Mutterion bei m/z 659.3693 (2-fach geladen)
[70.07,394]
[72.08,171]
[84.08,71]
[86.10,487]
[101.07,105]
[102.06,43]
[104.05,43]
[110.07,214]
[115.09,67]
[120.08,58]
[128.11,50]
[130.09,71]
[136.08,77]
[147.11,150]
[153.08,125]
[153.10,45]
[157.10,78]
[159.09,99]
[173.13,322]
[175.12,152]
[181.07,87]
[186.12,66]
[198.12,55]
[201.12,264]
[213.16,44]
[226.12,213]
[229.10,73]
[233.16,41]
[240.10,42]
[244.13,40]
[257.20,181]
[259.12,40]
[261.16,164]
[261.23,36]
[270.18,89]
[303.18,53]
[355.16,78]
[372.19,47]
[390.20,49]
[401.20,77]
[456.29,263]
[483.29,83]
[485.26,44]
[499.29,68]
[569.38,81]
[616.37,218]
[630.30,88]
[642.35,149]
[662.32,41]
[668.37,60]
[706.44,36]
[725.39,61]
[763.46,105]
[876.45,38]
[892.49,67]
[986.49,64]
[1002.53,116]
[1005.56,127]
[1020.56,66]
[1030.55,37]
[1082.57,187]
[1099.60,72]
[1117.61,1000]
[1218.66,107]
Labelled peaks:
* 175.12 = y1
* 456.29 = y4
* 569.38 = y5
* 706.44 = y6
* 763.46 = y7
* 892.49 = y8
* 1020.56 = y9
* 1117.61 = y10
* 1218.66 = y11
* 201.12 = b2
* 1030.55 = b10
* 1002.53 = y9-H2O
* 1099.60 = y10-H2O
* 173.13 = a2
* 270.18 = a3
* 198.12 = internal PQ-CO
* 226.12 = internal PQ
* 355.16 = internal PQE
* 662.32 = internal PQEGHL
* 70.07 = P immonium
* 72.08 = V immonium
* 86.10 = L/I immonium
* 101.07 = Q immonium
* 102.06 = E immonium
* 110.07 = H immonium
Likeliest peptide: VTPQEGHLPALR
ID confidence: 99%
Modifications: none
Chemical formula: C58H96N18O17
Intensity explained: 59%
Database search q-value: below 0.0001
Organism: Homo sapiens
Neutral mass: 1316.724 Da
Order not shown by the fragments: P9-A10

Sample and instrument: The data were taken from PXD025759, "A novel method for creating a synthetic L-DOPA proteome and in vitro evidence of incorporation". The sample was sourced from Homo sapiens. Sample details: strain: SH-SY5Y; material: cell lysate tryptic digest (pooled, untreated cells); treatment: none (unconverted control digest); dose: none. Cleaved with trypsin. Spectra from Q Exactive.